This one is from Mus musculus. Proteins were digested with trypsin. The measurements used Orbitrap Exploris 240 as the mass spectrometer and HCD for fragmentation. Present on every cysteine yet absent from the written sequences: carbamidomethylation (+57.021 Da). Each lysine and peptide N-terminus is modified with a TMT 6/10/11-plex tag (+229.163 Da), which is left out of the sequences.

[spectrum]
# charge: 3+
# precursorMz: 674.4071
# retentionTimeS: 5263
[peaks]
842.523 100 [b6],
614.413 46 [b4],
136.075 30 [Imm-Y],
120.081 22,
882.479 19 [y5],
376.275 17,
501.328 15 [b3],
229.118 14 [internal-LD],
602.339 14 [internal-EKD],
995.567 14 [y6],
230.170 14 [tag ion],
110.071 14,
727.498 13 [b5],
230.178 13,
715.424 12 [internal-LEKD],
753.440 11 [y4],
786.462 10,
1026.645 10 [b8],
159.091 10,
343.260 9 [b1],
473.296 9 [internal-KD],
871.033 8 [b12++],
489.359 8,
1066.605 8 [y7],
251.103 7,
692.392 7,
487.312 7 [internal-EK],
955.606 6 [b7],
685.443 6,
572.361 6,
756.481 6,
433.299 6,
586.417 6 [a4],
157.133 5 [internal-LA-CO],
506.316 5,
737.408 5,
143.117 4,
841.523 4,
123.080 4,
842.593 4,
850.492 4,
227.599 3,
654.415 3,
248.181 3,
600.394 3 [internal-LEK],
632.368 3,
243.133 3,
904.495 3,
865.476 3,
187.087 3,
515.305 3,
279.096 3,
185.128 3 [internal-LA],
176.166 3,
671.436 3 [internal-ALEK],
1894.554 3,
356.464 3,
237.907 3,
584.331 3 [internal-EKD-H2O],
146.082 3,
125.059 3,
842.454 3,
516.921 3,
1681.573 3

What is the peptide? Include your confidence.
LTGLLDLALEKDYV
Certainty: fairly confident, 90%

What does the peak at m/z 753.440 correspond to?
The ion y4 accounts for m/z 753.440: the last 4 residues (KDYV), charge 1+.

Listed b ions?
b1, b3, b4, b5, b6, b7, b8 and b12.

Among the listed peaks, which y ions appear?
y4, y5, y6 and y7.